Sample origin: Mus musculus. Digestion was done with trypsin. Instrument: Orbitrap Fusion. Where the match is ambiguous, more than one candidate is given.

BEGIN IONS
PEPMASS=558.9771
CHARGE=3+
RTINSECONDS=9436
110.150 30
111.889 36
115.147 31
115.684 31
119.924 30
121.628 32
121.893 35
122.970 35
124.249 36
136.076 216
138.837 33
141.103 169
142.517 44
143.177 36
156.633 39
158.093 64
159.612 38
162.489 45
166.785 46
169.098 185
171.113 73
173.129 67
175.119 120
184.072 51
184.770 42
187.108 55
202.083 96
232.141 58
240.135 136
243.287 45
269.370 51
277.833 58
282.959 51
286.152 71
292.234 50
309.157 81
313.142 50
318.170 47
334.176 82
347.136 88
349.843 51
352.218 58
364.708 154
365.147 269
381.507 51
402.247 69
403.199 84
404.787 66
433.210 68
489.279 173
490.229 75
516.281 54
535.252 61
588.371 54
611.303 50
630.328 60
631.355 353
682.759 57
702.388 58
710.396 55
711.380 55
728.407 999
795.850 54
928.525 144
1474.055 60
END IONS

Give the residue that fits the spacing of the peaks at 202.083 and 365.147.
The peaks are 163.064 apart, matching tyrosine (Y) with residue mass 163.063.

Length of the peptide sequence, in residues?
The peptide is 17 residues long.

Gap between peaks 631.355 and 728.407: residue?
Subtraction gives 97.052, which matches the residue mass of proline (P) (97.053).

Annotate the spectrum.
175.119: y1 +R, 232.141: y2 +G, 402.247: y4 +VA, 489.279: y5 +S, 631.355: y7 +AA, 728.407: y8 +P, 364.708: y8^2, 928.525: y10 +SL, 202.083: b2 +NS, 365.147: b3 +Y, 535.252: b5 +LG, 158.093: y1-NH3, 286.152: y3-NH3, 710.396: y8-H2O, 711.380: y8-NH3, 184.072: b2-H2O, 347.136: b3-H2O, 630.328: b6-H2O, 141.103: int(PA-CO), 169.098: int(PA), 171.113: int(LG), 187.108: int(VS), 240.135: int(PAA), 334.176: int(YLG), 136.076: Y immonium

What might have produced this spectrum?
- NSYLGLVSLPAASVAGR - 0.99

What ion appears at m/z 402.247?
m/z 402.247, ion y4, the last 4 residues (VAGR), charge 1+.

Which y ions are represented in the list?
y1, y2, y4, y5, y7, y8 and y10.

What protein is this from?
Disabled homolog 2-interacting protein (Dab2ip, Q3UHC7), residues 288 to 304.

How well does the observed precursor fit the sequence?
The calculated m/z is 558.9773, so the error is -0.4 ppm.